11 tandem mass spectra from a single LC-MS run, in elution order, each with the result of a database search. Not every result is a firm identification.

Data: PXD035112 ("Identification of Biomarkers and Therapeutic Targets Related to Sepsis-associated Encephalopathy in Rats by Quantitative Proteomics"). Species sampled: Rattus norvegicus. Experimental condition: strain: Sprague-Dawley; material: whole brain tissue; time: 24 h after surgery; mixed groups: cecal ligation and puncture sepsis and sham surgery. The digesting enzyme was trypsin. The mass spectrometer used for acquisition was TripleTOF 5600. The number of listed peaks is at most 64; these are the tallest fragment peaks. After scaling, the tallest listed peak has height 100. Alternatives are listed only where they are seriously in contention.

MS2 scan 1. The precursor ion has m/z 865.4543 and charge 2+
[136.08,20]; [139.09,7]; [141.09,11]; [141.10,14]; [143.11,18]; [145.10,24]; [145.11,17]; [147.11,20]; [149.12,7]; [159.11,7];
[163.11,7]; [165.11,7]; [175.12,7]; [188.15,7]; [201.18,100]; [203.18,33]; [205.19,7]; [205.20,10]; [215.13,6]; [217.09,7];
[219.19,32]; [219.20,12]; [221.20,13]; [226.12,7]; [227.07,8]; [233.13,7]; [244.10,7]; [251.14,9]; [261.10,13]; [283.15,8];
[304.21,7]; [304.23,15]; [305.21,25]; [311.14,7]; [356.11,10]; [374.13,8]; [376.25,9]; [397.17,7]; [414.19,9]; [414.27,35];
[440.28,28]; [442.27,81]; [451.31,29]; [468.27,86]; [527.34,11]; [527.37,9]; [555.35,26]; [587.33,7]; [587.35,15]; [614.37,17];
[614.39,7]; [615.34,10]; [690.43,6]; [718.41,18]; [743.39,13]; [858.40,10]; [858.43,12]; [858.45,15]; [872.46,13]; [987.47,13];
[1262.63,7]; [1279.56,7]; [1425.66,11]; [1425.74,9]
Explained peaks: [(451.31, "y1+ +K(itraq8)"), (614.39, "y2+ +Y"), (872.46, "y4+ +EE"), (1262.63, "y7+ +FQD"), (468.27, "b1+ +(itraq8)-Y"), (615.34, "b2+ +F"), (743.39, "b3+ +Q"), (858.43, "b4+ +D"), (987.47, "b5+ +E"), (1279.56, "b7+ +EY"), (440.28, "a1+"), (587.35, "a2+"), (136.08, "Y immonium"), (305.21, "cleaved tag")]
Best match: (itraq8)-YFQDEEYK(itraq8), probability 0.99
Monoisotopic mass: 1728.8820 Da; Source protein: Synaptic vesicle glycoprotein 2B (Sv2b, Q63564); Order not shown by the fragments: none

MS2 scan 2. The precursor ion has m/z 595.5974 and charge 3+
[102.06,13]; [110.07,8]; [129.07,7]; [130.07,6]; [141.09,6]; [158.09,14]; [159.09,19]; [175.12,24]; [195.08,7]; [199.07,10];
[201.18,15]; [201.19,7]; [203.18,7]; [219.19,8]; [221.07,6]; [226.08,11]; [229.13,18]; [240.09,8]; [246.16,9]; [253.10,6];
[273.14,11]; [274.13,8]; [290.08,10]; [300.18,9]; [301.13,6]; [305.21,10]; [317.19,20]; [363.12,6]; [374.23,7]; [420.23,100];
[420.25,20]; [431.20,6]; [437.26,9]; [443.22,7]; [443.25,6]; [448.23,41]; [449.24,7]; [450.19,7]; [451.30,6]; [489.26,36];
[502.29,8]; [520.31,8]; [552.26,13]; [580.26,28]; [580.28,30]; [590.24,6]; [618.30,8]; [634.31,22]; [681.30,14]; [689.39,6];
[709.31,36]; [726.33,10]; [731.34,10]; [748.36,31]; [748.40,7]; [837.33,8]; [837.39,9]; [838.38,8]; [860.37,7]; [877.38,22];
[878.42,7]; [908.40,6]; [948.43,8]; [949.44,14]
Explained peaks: [(175.12, "y1+ +R"), (246.16, "y2+ +A"), (317.19, "y3+ +A"), (448.23, "y4+ +M"), (634.31, "y5+ +W"), (748.36, "y6+ +N"), (948.43, "y8+ +AE"), (709.31, "b3+ +(itraq8)-DC(cam)E"), (908.40, "b5+ +QA"), (158.09, "y1-NH3+"), (229.13, "y2-NH3+"), (731.34, "y6-NH3+"), (860.37, "y7-NH3+"), (552.26, "a2+"), (681.30, "a3+"), (159.09, "W immonium")]
Best match: (itraq8)-DC(cam)EQAENWMAAR, probability 0.99
Monoisotopic mass: 1783.7925 Da; Order not shown by the fragments: D1-E3

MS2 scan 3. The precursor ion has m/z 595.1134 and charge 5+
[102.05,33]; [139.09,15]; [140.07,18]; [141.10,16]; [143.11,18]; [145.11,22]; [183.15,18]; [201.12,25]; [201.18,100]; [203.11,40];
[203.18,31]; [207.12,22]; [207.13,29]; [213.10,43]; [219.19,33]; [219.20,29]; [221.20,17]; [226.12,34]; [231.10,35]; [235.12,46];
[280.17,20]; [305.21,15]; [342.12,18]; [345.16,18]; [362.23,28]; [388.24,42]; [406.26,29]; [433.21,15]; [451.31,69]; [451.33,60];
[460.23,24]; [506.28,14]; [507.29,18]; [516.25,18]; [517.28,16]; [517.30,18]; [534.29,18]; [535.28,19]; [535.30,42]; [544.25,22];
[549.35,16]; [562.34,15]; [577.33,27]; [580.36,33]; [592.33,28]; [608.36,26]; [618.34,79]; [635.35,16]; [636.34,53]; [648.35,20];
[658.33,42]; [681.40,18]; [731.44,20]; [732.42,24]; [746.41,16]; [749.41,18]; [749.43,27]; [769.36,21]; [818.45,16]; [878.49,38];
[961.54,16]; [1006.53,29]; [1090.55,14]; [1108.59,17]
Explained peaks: [(451.31, "y1+ +K(itraq8)"), (580.36, "y2+ +E"), (681.40, "y3+ +T"), (818.45, "y12++"), (406.26, "b1+ +(itraq8)-T"), (535.30, "b2+ +E"), (636.34, "b3+ +T"), (749.43, "b4+ +I"), (878.49, "b5+ +E"), (562.34, "y2-H2O+"), (961.54, "y6-NH3+"), (517.30, "b2-H2O+"), (618.34, "b3-H2O+"), (1090.55, "b7-H2O+"), (608.36, "a3+"), (433.21, "internal PTPH"), (102.05, "E immonium"), (305.21, "cleaved tag")]
Best match: (itraq8)-TETIETEVEPTPHPQPLSTEK(itraq8), probability 0.90
Monoisotopic mass: 2970.5647 Da; Order not shown by the fragments: T6-E9, P10-S18

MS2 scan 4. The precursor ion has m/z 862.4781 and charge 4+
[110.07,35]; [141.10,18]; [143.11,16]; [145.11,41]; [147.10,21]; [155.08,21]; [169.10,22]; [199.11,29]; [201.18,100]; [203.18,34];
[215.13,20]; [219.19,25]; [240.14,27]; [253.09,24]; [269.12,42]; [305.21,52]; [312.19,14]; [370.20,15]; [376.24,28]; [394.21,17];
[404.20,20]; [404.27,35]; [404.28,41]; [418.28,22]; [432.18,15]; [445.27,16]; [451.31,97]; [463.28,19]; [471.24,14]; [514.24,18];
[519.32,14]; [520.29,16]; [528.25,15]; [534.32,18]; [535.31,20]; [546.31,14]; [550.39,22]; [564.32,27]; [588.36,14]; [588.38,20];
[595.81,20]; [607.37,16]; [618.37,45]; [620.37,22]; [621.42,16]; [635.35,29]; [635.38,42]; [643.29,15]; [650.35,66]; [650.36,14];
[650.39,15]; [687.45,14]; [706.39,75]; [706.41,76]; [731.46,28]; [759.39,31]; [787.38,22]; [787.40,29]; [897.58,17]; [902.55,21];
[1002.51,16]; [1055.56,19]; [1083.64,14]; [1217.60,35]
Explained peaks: [(451.31, "y1+ +K(itraq8)"), (588.38, "y2+ +H"), (687.45, "y3+ +V"), (897.58, "y5+ +PI"), (1083.64, "y7+ +DA"), (635.38, "y15+++"), (404.28, "b1+ +(itraq8)-V"), (650.35, "b3+ +MD"), (787.40, "b4+ +H"), (394.21, "b4++"), (471.24, "b6++ +PG"), (1055.56, "b17-H2O++"), (269.12, "internal PGN"), (312.19, "internal PTI"), (110.07, "H immonium")]
Best match: (itraq8)-VMDHPGNYVEPTIVTGLVHDAPIVHK(itraq8), probability 0.90
Monoisotopic mass: 3445.8642 Da; Source protein: Alpha-aminoadipic semialdehyde dehydrogenase (Aldh7a1, Q64057); Order not shown by the fragments: M2-D3, P5-G6, N7-P11, T12-H19, D20-A21, P22-I23

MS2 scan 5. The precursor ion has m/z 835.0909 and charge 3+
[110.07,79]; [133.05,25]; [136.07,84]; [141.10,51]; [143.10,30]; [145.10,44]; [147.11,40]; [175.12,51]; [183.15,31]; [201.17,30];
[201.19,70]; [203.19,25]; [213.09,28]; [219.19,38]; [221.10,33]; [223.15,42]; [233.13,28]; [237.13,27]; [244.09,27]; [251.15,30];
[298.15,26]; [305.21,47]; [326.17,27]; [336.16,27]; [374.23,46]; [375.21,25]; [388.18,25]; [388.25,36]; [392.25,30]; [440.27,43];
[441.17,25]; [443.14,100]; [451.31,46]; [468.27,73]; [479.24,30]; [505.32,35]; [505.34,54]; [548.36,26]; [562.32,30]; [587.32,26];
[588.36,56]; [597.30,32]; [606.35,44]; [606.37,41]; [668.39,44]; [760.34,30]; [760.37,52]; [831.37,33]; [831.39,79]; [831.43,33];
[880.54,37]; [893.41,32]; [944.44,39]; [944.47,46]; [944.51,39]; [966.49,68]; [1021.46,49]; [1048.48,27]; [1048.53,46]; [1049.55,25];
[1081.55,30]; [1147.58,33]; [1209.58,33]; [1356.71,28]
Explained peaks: [(175.12, "y1+ +R"), (597.30, "y5+"), (760.37, "y6+ +Y"), (831.39, "y7+ +A"), (944.47, "y8+ +L"), (1081.55, "y9+ +H"), (1209.58, "y10+ +Q"), (392.25, "b1+ +(itraq8)-S"), (606.37, "b3+ +LT"), (1048.53, "b7+"), (1147.58, "b8+ +V"), (588.36, "b3-H2O+"), (336.16, "internal AYT"), (443.14, "internal PDDD"), (110.07, "H immonium"), (136.07, "Y immonium")]
Best match: (itraq8)-SLTPDDDVFQHLAYTYASR, probability 0.99
Monoisotopic mass: 2502.2334 Da; Source protein: Carboxypeptidase M (Cpm, A6IGT0); Order not shown by the fragments: L2-T3, P4-D7, T15-S18

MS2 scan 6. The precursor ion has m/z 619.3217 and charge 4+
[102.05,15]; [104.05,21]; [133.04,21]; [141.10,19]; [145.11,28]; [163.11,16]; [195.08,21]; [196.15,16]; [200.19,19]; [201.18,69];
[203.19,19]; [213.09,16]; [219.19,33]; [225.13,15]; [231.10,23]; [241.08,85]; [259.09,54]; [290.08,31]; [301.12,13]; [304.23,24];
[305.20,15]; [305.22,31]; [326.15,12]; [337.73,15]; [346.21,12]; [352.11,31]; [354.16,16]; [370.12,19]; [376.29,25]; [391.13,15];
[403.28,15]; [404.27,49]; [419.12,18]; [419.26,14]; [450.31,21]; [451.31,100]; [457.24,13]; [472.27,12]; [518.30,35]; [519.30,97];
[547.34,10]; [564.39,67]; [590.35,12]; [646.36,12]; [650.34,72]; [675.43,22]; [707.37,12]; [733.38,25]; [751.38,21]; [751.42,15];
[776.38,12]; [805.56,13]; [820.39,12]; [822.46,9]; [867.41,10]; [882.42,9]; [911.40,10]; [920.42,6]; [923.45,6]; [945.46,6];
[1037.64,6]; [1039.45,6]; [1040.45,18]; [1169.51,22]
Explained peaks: [(451.31, "y1+ +K(itraq8)"), (564.39, "y2+ +L"), (805.56, "y4+ +LQ"), (403.28, "y4++"), (404.27, "b1+ +(itraq8)-V"), (519.30, "b2+ +D"), (650.34, "b3+ +M"), (751.38, "b4+ +T"), (911.40, "b5+ +C(cam)"), (1040.45, "b6+ +E"), (1169.51, "b7+ +E"), (675.43, "y3-NH3+"), (733.38, "b4-H2O+"), (376.29, "a1+"), (102.05, "E immonium"), (104.05, "M immonium")]
Best match: (itraq8)-VDMTC(cam)EEEEELLQLK(itraq8), probability 0.90
Monoisotopic mass: 2473.2542 Da; Source protein: Peptidyl-prolyl cis-trans isomerase FKBP8 (Fkbp8, Q3B7U9); Order not shown by the fragments: E8-L11, L12-Q13

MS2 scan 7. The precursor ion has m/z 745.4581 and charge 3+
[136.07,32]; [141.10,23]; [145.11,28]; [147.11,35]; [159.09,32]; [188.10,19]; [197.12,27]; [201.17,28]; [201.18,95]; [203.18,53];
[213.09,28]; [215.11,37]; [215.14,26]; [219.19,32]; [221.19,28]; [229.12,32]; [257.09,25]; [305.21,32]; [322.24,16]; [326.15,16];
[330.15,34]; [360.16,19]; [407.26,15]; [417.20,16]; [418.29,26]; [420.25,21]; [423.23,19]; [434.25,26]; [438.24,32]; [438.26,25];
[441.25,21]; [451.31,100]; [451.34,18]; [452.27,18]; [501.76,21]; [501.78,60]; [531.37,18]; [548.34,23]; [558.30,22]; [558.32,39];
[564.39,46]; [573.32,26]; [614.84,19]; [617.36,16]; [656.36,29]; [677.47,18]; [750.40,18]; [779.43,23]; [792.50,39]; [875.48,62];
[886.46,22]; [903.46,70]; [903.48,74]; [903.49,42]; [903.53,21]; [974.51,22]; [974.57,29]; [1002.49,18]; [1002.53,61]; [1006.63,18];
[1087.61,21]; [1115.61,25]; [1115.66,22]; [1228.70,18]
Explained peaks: [(451.31, "y1+ +K(itraq8)"), (564.39, "y2+ +L"), (677.47, "y3+ +I"), (792.50, "y4+ +D"), (1006.63, "y6+ +TL"), (903.48, "b5+"), (1002.53, "b6+ +V"), (501.78, "b6++"), (1115.61, "b7+ +L"), (558.32, "b7++"), (1228.70, "b8+ +L"), (614.84, "b8++"), (779.43, "b11++ +TLD"), (573.32, "b2-NH3+"), (886.46, "b5-NH3+"), (656.36, "b9-H2O++"), (305.21, "cleaved tag")]
Best match: (itraq8)-RESPEVLLTLDILK(itraq8), probability 0.99
Monoisotopic mass: 2233.3507 Da; Order not shown by the fragments: R1-E5, T9-L10

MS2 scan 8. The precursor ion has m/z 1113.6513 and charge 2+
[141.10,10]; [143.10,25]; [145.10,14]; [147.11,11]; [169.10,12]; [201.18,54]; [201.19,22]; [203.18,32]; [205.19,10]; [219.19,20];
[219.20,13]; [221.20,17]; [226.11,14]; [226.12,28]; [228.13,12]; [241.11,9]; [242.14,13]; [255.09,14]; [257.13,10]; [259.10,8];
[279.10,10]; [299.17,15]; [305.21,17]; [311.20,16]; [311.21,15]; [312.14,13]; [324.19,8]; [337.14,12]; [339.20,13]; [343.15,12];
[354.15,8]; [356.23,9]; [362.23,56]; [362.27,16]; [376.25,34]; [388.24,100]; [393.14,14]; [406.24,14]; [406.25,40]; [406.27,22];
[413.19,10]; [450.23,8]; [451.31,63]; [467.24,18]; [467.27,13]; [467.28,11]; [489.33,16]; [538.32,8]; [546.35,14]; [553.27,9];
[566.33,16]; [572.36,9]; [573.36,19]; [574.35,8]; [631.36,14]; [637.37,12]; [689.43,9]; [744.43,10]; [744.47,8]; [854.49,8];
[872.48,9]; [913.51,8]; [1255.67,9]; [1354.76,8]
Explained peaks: [(451.31, "y1+ +K(itraq8)"), (566.33, "y2+ +D"), (637.37, "y3+ +A"), (913.51, "y5+ +YL"), (1255.67, "y8+ +LND"), (1354.76, "y9+ +V"), (406.25, "b1+ +(itraq8)-T"), (574.35, "b3+ +PA"), (631.36, "b4+ +G"), (854.49, "b6-H2O+"), (546.35, "a3+"), (305.21, "cleaved tag")]
Best match: (itraq8)-TPAGLQVLNDYLADK(itraq8), probability 0.90
Monoisotopic mass: 2225.2517 Da; Order not shown by the fragments: P2-A3, L5-Q6, L8-D10, Y11-L12

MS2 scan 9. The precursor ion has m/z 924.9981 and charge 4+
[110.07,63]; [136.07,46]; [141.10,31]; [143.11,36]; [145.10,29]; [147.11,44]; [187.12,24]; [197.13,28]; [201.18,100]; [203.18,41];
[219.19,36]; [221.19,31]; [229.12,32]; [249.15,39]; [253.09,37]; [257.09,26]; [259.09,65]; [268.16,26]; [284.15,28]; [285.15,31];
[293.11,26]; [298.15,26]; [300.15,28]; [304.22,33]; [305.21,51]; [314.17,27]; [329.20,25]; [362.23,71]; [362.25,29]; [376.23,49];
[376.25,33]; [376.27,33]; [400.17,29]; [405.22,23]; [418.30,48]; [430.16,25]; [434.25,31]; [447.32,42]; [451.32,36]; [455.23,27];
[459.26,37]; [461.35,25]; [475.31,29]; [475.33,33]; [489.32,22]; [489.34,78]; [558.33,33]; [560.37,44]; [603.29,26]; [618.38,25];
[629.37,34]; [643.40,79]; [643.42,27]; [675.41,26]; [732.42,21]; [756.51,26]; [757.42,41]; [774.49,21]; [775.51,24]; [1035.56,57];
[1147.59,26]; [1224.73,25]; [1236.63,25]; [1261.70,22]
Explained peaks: [(459.26, "y4+"), (558.33, "y5+ +V"), (629.37, "y6+ +A"), (757.42, "y7+ +Q"), (1224.73, "b5+"), (1147.59, "b14++"), (136.07, "Y immonium"), (305.21, "cleaved tag")]
Best match: (itraq8)-C(cam)LTK(itraq8)LPEGTTYEEYLGAEYLQAVGNIR, probability 0.60; something else, probability 0.40

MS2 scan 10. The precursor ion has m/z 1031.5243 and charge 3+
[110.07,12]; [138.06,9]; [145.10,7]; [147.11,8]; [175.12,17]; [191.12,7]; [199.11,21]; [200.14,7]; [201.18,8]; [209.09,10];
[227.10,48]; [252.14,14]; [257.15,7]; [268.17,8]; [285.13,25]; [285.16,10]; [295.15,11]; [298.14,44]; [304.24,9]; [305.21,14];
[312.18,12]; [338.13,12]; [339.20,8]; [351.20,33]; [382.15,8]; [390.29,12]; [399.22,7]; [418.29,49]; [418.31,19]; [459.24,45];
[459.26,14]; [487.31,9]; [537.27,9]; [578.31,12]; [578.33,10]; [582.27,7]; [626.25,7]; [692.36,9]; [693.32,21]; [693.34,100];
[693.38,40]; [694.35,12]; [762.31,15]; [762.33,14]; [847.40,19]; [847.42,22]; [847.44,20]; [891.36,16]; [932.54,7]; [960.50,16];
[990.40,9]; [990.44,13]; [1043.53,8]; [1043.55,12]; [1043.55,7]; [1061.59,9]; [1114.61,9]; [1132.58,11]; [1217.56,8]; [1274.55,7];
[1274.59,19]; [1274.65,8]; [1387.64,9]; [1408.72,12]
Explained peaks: [(175.12, "y1+ +R"), (312.18, "y2+ +H"), (459.24, "y3+ +F"), (762.33, "y6+ +GMD"), (891.36, "y7+ +E"), (990.44, "y8+ +V"), (1217.56, "y10+ +NL"), (1274.59, "y11+ +G"), (1387.64, "y12+ +L"), (694.35, "y12++"), (418.29, "b1+ +(itraq8)-I"), (578.33, "b2+ +C(cam)"), (693.34, "b3+ +D"), (847.42, "b5+ +PG"), (960.50, "b6+ +L"), (1132.58, "b8+ +TA"), (1408.72, "b10+ +FE"), (295.15, "y2-NH3+"), (1043.55, "b7-H2O+"), (390.29, "a1+"), (209.09, "internal EP-H2O"), (227.10, "internal EP"), (285.13, "internal FH"), (298.14, "internal PEA"), (110.07, "H immonium")]
Best match: (itraq8)-IC(cam)DPGLTAFEPEALGNLVEGMDFHR, probability 0.99
Monoisotopic mass: 3091.5050 Da; Source protein: Calcium/calmodulin-dependent protein kinase type II subunit delta (Camk2d, P15791); Order not shown by the fragments: P4-G5, T7-A8, F9-E10, P11-A13, N16-L17, G20-D22

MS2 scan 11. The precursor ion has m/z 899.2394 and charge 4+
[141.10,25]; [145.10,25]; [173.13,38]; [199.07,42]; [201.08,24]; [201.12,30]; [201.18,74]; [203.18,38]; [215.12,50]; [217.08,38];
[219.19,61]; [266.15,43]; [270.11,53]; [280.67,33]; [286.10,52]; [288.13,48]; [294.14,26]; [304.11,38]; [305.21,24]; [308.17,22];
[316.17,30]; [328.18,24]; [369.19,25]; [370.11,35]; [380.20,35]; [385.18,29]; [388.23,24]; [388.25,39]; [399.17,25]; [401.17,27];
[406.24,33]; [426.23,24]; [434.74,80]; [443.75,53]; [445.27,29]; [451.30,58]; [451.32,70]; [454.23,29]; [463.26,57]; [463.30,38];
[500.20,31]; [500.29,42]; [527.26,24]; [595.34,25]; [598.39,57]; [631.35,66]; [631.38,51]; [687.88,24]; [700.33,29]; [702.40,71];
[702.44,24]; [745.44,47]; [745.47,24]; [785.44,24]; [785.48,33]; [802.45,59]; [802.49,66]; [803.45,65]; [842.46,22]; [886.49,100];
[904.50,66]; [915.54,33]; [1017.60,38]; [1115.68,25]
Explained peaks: [(451.32, "y1+ +K(itraq8)"), (598.39, "y2+ +F"), (745.47, "y3+ +F"), (802.49, "y4+ +G"), (1115.68, "y7+ +TVI"), (631.38, "b4+"), (702.40, "b5+ +A"), (803.45, "b6+ +T"), (904.50, "b7+ +T"), (1017.60, "b8+ +L"), (445.27, "b2-H2O+"), (785.44, "b6-H2O+"), (886.49, "b7-H2O+")]
Best match: (itraq8)-TGPAATTLSDTAAAESLVDSSEVTVIGFFK(itraq8), probability 0.90
Monoisotopic mass: 3592.8973 Da; Source protein: Protein disulfide-isomerase (P4hb, P04785); Order not shown by the fragments: T1-A4, S9-V23, T24-I26